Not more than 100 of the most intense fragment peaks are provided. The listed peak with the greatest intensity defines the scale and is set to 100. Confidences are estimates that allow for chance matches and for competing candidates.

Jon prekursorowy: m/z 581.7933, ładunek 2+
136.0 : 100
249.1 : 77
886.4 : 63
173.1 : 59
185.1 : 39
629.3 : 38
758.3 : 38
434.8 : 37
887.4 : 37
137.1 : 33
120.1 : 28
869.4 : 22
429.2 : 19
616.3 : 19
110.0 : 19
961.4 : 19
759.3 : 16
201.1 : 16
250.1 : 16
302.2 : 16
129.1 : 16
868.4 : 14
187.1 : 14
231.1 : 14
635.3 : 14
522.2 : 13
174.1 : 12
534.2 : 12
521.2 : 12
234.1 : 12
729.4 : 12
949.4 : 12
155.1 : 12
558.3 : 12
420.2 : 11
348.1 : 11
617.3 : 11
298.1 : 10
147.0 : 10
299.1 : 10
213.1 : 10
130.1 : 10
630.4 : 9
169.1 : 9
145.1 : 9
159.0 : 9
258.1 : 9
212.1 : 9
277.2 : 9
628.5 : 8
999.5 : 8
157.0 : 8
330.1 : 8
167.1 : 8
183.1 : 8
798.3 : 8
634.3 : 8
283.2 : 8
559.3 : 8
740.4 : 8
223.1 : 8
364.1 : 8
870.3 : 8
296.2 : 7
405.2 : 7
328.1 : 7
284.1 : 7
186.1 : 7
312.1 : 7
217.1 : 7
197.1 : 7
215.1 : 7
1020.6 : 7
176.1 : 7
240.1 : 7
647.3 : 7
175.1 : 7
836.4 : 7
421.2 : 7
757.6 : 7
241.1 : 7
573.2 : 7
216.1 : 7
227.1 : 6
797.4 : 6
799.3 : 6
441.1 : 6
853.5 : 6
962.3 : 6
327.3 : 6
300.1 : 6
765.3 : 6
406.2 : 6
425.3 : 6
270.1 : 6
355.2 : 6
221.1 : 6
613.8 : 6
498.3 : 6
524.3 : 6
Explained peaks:
167.1	y1-H2O
185.1	y1
249.1	a2
277.2	b2
298.1	y2
405.2	b3
429.2	y3
434.8	y7-H2O++
534.2	b4
558.3	y4
629.3	y5
630.4	y5 M+1
740.4	y6-H2O
758.3	y6
759.3	y6 M+1
868.4	y7-H2O
869.4	y7-NH3
870.3	y7-NH3 M+1
886.4	y7
887.4	y7 M+1
961.4	b8-NH3
962.3	b8-NH3 M+1
999.5	y8
Call: YIQEAEMLR(+10.01) (0.99)
Modified residues: a heavy SILAC label on R9 | Chemical formula: C44[13C]6H81N9[15N]4O16S | Calculated mass: 1161.5728 Da | Mass error: -0.6 ppm | Explained intensity: 37% | Source protein: Cleavage stimulation factor subunit 1 (CSTF1, Q05048) | Neutral mass: 1161.572 Da

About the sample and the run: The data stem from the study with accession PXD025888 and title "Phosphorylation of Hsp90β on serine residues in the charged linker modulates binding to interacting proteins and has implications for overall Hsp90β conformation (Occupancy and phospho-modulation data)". The sample under study is from Homo sapiens. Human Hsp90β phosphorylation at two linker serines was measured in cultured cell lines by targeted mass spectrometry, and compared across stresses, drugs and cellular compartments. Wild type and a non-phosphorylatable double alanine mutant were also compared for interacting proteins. The measurements were made on Orbitrap Fusion. Fragment m/z values are accurate only to about 0.5.